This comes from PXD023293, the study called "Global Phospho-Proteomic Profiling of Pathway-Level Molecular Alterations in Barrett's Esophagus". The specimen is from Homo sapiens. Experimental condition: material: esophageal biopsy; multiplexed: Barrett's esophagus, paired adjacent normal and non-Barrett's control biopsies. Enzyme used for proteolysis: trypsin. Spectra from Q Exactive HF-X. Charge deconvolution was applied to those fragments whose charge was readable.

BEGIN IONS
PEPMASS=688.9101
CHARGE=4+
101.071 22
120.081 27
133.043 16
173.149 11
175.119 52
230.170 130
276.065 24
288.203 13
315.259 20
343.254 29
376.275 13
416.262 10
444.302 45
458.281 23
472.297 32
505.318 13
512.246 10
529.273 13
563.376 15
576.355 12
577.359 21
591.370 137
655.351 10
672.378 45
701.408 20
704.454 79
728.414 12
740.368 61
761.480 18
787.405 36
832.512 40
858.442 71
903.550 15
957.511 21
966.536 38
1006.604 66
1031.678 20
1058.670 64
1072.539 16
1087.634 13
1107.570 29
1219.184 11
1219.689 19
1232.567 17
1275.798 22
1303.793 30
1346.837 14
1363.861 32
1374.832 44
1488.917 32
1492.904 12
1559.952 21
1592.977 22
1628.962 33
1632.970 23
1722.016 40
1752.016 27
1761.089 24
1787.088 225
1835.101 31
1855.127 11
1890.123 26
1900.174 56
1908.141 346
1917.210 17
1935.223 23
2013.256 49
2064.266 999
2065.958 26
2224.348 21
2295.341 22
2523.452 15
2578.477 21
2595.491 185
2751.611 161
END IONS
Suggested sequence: [TMT6plex]-LDSGK[TMT6plex]ELK[TMT6plex]IDIIPNPQER (highly likely)
Molecular formula: C114[13C]12H213N28[15N]3O36 | Theoretical neutral mass: 2751.6103 Da | Precursor error: +0.4 ppm | Explained intensity: 19% | Bond coverage: 7 of 17 | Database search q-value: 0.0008 | Observed mass: 2751.611 Da | Residues whose order the peaks leave open: S3-D10, P13-N14, P15-E17
Ions assigned:
101.071	imm. Q
175.119	y(1)
230.170	tag ion
315.259	a(1)
343.254	b(1)
458.281	b(2)
512.246	y(4)-NH3
529.273	y(4)
740.368	y(6)
966.536	y(8)
1787.088	b(10)
1900.174	b(11)
2013.256	b(12)
2224.348	b(14)
2295.341	y(16)